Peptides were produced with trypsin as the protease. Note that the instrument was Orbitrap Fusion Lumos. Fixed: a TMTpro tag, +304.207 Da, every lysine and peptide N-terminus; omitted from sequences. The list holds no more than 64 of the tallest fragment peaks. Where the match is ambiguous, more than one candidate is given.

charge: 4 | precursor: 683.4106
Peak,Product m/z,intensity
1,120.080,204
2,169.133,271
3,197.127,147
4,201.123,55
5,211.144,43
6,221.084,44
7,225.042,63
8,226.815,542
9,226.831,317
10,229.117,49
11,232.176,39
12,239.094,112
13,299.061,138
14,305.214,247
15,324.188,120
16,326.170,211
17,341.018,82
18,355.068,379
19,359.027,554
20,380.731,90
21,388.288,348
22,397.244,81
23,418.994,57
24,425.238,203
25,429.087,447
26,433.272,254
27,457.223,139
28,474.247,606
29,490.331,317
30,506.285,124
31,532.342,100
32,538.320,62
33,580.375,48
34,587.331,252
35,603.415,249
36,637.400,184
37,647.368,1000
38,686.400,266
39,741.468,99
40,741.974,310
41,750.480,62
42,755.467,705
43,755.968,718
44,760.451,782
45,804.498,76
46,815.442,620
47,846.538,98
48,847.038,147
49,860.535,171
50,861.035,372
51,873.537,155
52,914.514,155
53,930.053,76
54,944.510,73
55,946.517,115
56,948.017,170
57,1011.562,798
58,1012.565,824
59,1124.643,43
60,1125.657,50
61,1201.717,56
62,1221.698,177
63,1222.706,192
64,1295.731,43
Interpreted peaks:
| m/z | ion |
|---|---|
| 120.080 | immonium F |
| 169.133 | internal-PV-CO |
| 197.127 | internal-PV |
| 211.144 | internal-PL |
| 229.117 | y4-NH3++ |
| 305.214 | intact tag |
| 326.170 | internal-PVE |
| 425.238 | internal-PVEV |
| 433.272 | b1+ |
| 457.223 | y4-NH3+ |
| 474.247 | y4+ |
| 490.331 | internal-GK |
| 506.285 | y9++ |
| 532.342 | b2+ |
| 538.320 | internal-PVEVI |
| 580.375 | internal-KF |
| 587.331 | y5+ |
| 603.415 | internal-LGK |
| 637.400 | internal-GKF |
| 647.368 | b3+ |
| 686.400 | y6+ |
| 750.480 | internal-LGKF |
| 755.467 | b8++ |
| 755.968 | b8++ isotope |
| 760.451 | b4+ |
| 815.442 | y7+ |
| 860.535 | b10++ |
| 873.537 | b5+ |
| 914.514 | y8+ |
| 1011.562 | y9+ |
| 1012.565 | y9+ isotope |
| 1124.643 | y10+ |
| 1221.698 | y11+ |
| 1222.706 | y11+ isotope |
Peptide matches:
* QVDILGKFPLPVEVIPMAR [firm, 99%]
Chemical formula: C115[13C]14H214N26[15N]4O31S
Explained intensity: 67%
Cleavages seen: 13 of 18
Residues the ladder does not order: G6-F8, P16-R19